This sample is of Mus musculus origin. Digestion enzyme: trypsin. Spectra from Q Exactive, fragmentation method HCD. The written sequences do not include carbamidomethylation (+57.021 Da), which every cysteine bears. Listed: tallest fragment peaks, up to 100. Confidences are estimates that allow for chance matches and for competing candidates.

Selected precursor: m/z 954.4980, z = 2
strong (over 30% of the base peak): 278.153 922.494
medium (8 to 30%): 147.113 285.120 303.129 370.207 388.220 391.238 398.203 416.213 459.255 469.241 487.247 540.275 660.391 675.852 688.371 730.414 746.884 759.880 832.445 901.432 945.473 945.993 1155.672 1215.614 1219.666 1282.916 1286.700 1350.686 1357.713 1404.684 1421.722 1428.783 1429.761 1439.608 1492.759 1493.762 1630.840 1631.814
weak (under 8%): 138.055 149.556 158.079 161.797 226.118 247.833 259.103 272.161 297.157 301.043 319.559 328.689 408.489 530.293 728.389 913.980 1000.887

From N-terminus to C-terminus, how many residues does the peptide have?
Number of residues: 18.

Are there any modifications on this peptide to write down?
Yes, report oxidation on M11.

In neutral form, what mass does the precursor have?
1906.981 Da, where the mass equals 2 times (m/z − 1.00728).

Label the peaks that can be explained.
147.113,y1
272.161,TGI internal
278.153,y2
285.120,b4-18
303.129,b4
388.220,a5
391.238,y3
398.203,b5-18
416.213,b5
459.255,a6
469.241,b6-18
487.247,b6
540.275,b7-18
675.852,y11^2+
730.414,y6
746.884,y13^2+
922.494,precursor-64^2+
945.473,precursor-18^2+
945.993,precursor-17^2+
1219.666,y10
1286.700,y11-64
1350.686,y11
1404.684,b14
1421.722,y12
1492.759,y13
1493.762,y13 isotope
1630.840,b16

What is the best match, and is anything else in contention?
SGTGIAAMSVM(+15.99)RPELIMK (0.95)

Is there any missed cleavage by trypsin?
None present.

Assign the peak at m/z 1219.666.
m/z 1219.666 = y10; the last 10 residues (SVMRPELIMK), charge 1+.

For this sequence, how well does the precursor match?
Against the calculated m/z of 954.4912, the error is +7.1 ppm.

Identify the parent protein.
V-type proton ATPase 16 kDa proteolipid subunit c (Atp6v0c, P63082), residues 37 to 54.